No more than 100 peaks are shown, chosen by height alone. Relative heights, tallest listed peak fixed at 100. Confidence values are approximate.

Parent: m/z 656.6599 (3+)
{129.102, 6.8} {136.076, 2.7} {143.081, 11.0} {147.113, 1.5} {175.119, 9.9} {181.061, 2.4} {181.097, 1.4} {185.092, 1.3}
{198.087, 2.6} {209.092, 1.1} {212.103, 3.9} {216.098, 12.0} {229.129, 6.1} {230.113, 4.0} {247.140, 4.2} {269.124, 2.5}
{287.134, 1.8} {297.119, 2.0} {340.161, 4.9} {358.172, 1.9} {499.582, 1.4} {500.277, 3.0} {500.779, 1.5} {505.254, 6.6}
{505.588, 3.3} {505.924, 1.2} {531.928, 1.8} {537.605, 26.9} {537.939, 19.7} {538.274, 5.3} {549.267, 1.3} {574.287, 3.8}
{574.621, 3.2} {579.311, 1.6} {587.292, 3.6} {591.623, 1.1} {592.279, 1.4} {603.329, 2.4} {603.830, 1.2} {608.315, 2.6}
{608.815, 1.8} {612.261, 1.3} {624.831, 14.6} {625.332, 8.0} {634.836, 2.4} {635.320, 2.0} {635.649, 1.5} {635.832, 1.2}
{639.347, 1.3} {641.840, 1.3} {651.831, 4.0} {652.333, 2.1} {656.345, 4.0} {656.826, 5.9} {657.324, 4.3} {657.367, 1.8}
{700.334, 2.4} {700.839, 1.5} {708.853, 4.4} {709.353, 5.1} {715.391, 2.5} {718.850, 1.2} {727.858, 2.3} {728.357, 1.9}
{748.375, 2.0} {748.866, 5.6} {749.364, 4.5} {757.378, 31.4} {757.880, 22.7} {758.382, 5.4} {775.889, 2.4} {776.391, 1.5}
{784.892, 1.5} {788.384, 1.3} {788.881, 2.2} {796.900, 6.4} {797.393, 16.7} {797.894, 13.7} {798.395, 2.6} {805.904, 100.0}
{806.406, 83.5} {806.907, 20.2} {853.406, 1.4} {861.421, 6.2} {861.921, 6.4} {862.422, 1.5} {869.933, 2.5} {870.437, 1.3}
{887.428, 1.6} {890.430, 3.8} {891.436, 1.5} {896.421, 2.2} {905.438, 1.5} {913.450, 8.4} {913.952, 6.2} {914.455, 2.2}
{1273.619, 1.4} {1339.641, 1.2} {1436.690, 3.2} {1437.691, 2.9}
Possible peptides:
1) AASQPPNSSEAGRKPWER 99%
Mods: none
Chemical formula: C83H130N28O28
Explained intensity: 69%
Backbone bonds with an ion: 11 of 17
From protein: Ena/VASP-like protein (EVL, Q9UI08)
Location: 311-328
Order not shown by the fragments: S9-E10, A11-R13, P15-E17
Peak assignments: 175.119 y1 | 587.292 y4 | 715.391 y5 | 500.277 y8(2+) | 608.315 y10(2+) | 651.831 y11(2+) | 708.853 y12(2+) | 757.378 y13(2+) | 805.904 y14(2+) | 869.933 y15(2+) | 913.450 y16(2+) | 143.081 b2 | 230.113 b3 | 358.172 b4 | 287.134 y2-NH3 | 700.334 y12-NH3(2+) | 748.375 y13-H2O(2+) | 748.866 y13-NH3(2+) | 796.900 y14-H2O(2+) | 797.393 y14-NH3(2+) | 861.421 y15-NH3(2+) | 212.103 b3-H2O | 340.161 b4-H2O | 198.087 int. SQ-H2O | 216.098 int. SQ | 612.261 int. PPNSSE | 500.779 y8(2+) isotope | 608.815 y10(2+) isotope | 652.333 y11(2+) isotope | 700.839 y12-NH3(2+) isotope | 709.353 y12(2+) isotope | 749.364 y13-NH3(2+) isotope | 757.880 y13(2+) isotope | 758.382 y13(2+) 2nd isotope | 797.894 y14-NH3(2+) isotope | 798.395 y14-NH3(2+) 2nd isotope | 806.406 y14(2+) isotope | 806.907 y14(2+) 2nd isotope | 861.921 y15-NH3(2+) isotope | 862.422 y15-NH3(2+) 2nd isotope | 870.437 y15(2+) isotope | 913.952 y16(2+) isotope | 914.455 y16(2+) 2nd isotope

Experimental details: Material from Homo sapiens was analysed. Proteolysis: trypsin. The peptide ions were fragmented by HCD.